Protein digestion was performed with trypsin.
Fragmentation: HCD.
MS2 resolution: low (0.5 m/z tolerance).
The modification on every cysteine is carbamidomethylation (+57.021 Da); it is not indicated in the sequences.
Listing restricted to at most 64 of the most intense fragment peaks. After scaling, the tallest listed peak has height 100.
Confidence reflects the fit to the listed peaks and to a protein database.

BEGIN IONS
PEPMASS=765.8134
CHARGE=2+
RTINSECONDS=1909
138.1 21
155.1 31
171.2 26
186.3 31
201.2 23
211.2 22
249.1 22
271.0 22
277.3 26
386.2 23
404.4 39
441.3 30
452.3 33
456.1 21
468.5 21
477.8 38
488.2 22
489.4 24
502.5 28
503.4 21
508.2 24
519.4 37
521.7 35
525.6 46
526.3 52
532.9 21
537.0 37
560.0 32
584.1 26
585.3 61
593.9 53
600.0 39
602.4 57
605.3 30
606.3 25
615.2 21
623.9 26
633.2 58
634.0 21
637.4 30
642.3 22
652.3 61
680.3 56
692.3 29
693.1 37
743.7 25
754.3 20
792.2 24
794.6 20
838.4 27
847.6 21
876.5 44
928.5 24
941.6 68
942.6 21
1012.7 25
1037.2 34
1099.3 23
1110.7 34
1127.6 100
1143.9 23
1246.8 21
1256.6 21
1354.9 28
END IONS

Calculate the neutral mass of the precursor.
1529.612 Da. Working: subtract the proton mass 1.00728 from the m/z, then multiply by 2.

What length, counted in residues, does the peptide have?
Residue count: 14.

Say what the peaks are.
y6	794.6
y7 +F	941.6
y8 +A	1012.7
y9 +D	1127.6
b3 +AGG	186.3
b6 +AM(ox)D	519.4
b12	1256.6
b5-18	386.2
y3 or b5	404.4
y7 isotope	942.6

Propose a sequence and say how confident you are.
AGGAM(ox)DAFNEM(ox)EQK, probability 99%

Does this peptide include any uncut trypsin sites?
No site was missed.